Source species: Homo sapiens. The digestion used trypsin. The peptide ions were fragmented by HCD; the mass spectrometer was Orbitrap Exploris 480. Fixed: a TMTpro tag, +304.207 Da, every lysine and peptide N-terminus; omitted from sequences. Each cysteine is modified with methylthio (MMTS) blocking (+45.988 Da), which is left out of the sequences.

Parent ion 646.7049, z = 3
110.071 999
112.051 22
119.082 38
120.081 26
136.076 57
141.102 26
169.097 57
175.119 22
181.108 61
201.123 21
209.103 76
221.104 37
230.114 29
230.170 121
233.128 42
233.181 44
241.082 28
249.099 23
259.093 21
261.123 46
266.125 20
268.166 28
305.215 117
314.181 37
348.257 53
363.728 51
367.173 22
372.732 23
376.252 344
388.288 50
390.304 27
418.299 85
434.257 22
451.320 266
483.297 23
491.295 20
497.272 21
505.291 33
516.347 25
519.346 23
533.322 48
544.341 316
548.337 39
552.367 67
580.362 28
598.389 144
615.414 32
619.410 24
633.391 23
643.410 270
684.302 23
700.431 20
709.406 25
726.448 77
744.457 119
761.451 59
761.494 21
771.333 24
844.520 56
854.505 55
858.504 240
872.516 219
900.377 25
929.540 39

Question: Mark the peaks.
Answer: 451.32 is y_1 +K | 598.39 is y_2 +F | 761.45 is y_3 +Y | 858.50 is y_4 +P | 929.54 is y_5 +A | 376.25 is b_1 +A | 544.34 is b_3 +PA | 643.41 is b_4 +V | 744.46 is b_5 +T | 872.52 is b_6 +Q | 505.29 is b_7++ +H | 726.45 is b_5-H2O | 854.51 is b_6-H2O | 348.26 is a_1 | 516.35 is a_3 | 615.41 is a_4 | 844.52 is a_6 | 141.10 is int. PA-CO | 169.10 is int. PA | 181.11 is int. HA-CO | 201.12 is int. VT | 209.10 is int. HA | 230.11 is int. TQ | 233.13 is int. PY-CO | 261.12 is int. PY | 266.13 is int. QH | 268.17 is int. PAV | 367.17 is int. TQH | 497.27 is int. PAVTQ | 110.07 is immonium H | 120.08 is immonium F | 136.08 is immonium Y | 305.22 is intact tag

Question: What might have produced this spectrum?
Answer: APAVTQHAPYFK (0.99)